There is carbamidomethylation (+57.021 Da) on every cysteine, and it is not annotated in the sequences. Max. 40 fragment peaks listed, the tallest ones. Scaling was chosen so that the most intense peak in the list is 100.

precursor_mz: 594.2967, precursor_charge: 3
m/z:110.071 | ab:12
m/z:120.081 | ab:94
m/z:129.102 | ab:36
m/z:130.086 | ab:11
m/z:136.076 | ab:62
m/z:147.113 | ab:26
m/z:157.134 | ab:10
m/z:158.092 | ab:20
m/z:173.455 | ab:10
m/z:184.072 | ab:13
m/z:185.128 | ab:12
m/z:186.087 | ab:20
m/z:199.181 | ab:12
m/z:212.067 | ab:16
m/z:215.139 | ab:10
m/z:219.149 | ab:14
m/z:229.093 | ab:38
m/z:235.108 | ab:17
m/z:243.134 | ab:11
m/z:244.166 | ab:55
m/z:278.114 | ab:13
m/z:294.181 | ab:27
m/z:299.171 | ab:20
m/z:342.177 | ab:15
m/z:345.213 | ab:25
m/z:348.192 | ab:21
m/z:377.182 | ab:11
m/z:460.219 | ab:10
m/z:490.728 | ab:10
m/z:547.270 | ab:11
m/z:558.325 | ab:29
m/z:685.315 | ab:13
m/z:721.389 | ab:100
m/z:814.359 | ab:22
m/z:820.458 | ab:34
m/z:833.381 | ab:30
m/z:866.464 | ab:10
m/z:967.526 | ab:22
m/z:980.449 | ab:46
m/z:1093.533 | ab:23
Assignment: NAIEEGAEFVYNVTPK
How sure: 0.99
Modified residues: none; Chemical formula: C80H121N19O27; Theoretical neutral mass: 1779.8679 Da; Mass error: +0.2 ppm; Intensity explained: 66%; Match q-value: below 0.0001; Source protein: Glutamate synthase [NADPH] small chain (gltD, A0AA86AK23); Location: 326-341; Taxon: Sulfurospirillum multivorans; Measured neutral mass: 1779.868 Da; Order taken from the database: N1-A2, E4-A7, N12-V13
Labelled peaks:
m/z 721.389: y6+
m/z 120.081: imm F
m/z 136.076: imm Y
m/z 244.166: y2+
m/z 129.102: y1-H2O+
m/z 820.458: y7+
m/z 558.325: y5+
m/z 147.113: y1+
m/z 345.213: y3+
m/z 967.526: y8+
m/z 814.359: b8+
m/z 158.092: a2+
m/z 186.087: b2+
m/z 299.171: b3+
m/z 685.315: b7+
m/z 278.114: internal YN
m/z 185.128: internal AI
m/z 130.086: y1-NH3+
m/z 377.182: internal VYN
m/z 243.134: internal IE
m/z 157.134: internal AI-CO
m/z 215.139: internal IE-CO
Probable second peptide in the scan: NNLYALLFGEHTDFK, charge 3, m/z 594.63; its peaks: b2+ 229.093, y2+ 294.181, b3+ 342.177, y7+ 833.381, y8+ 980.449, y9+ 1093.533

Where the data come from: Species listed for the study: Sulfurospirillum multivorans and Sulfurospirillum cavolei NBRC 109482. Sample details: material: cells; extract: crude extract, short SDS gel cleanup. Enzymatic digestion was performed using trypsin. Fragmentation: HCD; instrument: Orbitrap Fusion.